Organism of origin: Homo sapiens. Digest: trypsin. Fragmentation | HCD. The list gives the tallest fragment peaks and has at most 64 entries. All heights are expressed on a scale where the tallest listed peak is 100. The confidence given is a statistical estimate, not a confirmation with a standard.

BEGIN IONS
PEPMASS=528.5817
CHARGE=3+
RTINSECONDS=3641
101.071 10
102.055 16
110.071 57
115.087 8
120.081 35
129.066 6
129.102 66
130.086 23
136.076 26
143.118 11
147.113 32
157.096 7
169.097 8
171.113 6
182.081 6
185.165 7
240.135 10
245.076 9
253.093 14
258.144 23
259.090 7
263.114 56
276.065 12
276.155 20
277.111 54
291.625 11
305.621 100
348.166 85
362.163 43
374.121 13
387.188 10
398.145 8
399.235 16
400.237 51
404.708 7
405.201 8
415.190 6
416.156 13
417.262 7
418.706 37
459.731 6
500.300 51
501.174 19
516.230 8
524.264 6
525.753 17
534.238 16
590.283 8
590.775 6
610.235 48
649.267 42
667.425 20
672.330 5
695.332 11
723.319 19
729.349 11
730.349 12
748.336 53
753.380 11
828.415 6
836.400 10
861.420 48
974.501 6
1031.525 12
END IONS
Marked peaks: [(147.113, "y1 +K"), (276.155, "y2 +E"), (405.201, "y3 +E"), (534.238, "y4 +E"), (649.267, "y5 +D"), (748.336, "y6 +V"), (861.420, "y7 +L"), (974.501, "y8 +I"), (1031.525, "y9 +G"), (253.093, "b2 +HD"), (416.156, "b3 +Y"), (277.111, "b4 2+ +H"), (610.235, "b5 +G"), (305.621, "b5 2+"), (723.319, "b6 +I"), (362.163, "b6 2+"), (836.400, "b7 +L"), (418.706, "b7 2+"), (525.753, "b9 2+ +VD"), (129.102, "y1-H2O"), (130.086, "y1-NH3"), (258.144, "y2-H2O"), (387.188, "y3-H2O"), (516.230, "y4-H2O"), (398.145, "b3-H2O"), (143.118, "internal-GI-CO"), (171.113, "internal-GI"), (245.076, "internal-DE"), (259.090, "internal-EE"), (374.121, "internal-DEE"), (102.055, "immonium E"), (110.071, "immonium H"), (136.076, "immonium Y")]
First choice: HDYHGILVDEEEK
How sure: 99%
Alternative assignments: n/a
Modified residues: none | Molecular formula: C69H102N18O25 | Calculated monoisotopic mass: 1582.7264 Da | Precursor error: -1.9 ppm | Intensity explained: 63% | Backbone bonds with an ion: 11 of 12 | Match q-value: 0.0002 | From protein: Alpha-adducin (ADD1, P35611) | Protein positions: 271-283 | Species: Homo sapiens | Observed mass: 1582.723 Da